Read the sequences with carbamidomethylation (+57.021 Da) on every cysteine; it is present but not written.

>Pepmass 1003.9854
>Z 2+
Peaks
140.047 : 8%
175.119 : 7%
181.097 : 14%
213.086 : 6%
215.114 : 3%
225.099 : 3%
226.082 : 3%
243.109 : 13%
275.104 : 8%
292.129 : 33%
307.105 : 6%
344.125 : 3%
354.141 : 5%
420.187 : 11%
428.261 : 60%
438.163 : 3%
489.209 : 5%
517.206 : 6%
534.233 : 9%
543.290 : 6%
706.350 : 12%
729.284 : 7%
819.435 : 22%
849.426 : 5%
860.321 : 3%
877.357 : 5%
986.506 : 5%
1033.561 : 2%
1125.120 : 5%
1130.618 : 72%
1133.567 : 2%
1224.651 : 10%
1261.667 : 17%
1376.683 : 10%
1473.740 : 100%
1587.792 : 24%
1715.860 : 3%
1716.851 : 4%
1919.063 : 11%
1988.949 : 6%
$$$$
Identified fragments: 175.119: y1 +R | 428.261: y4 +GPV | 543.290: y5 +D | 706.350: y6 +Y | 819.435: y7 +L | 1033.561: y9 +TI | 1130.618: y10 +P | 1261.667: y11 +M | 1376.683: y12 +D | 1473.740: y13 +P | 1587.792: y14 +N | 1715.860: y15 +Q | 292.129: b2 +YQ | 420.187: b3 +Q | 534.233: b4 +N | 877.357: b7 +PDM | 849.426: y15-H2O(2+) | 275.104: b2-NH3 | 517.206: b4-NH3 | 729.284: b6-NH3 | 860.321: b7-NH3 | 213.086: PD internal | 215.114: QN-CO internal | 243.109: QN internal | 344.125: PDM internal | 1716.851: y15 M+1
Candidates: {"YQQNPDMPTILYDGPVR": "firm"}
Calculated monoisotopic mass: 2005.9568 Da
Bond coverage: 12 of 16

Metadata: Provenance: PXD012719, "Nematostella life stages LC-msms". The sample comes from Nematostella vectensis. Digestion protease: trypsin. Instrument | Q Exactive. Fragments with a clear isotope pattern were recalculated as singly charged ions.